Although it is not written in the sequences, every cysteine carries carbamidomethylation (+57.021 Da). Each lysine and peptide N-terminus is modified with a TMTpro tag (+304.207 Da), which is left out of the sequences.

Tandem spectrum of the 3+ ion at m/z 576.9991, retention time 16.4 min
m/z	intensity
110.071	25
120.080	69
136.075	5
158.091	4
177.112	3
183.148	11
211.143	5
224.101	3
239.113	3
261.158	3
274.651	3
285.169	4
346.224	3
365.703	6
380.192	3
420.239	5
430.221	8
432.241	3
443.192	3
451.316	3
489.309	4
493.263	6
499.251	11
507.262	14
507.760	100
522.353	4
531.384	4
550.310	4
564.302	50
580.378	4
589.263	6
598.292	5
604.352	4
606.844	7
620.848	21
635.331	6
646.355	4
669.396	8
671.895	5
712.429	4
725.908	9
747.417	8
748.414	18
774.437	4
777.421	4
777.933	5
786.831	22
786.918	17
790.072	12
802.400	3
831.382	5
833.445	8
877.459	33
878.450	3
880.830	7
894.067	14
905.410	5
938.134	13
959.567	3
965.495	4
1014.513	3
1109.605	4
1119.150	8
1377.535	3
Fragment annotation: y(4) at 489.309; b(1) at 420.239; b(3) at 635.331; b(4) at 748.414; b(5) at 877.459; b(6) at 1014.513; b(6)²⁺ at 507.760; b(7)²⁺ at 564.302; b(8)²⁺ at 620.848; b(10)²⁺ at 725.908; y(2)-H2O at 261.158; b(6)-NH3²⁺ at 499.251; LP-CO internal at 183.148; LP internal at 211.143; IEH internal at 380.192; imm H at 110.071; imm F at 120.080
Sequence: DNTIEHLLPLFL
Match confidence: almost certain, 99%
Elemental formula: C75[13C]7H130N16[15N]2O22 | Matched intensity: 58% | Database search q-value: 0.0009 | Specificity: one end was not made by the enzyme

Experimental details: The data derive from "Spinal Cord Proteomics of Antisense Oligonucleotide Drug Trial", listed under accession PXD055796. The sample material stems from Homo sapiens. The sample: run type: fraction series; material: spinal cord tissue; extract: high-pH reversed-phase peptide fraction; fraction: 05. Protease for the digest: trypsin. Acquisition: HCD on Orbitrap Astral.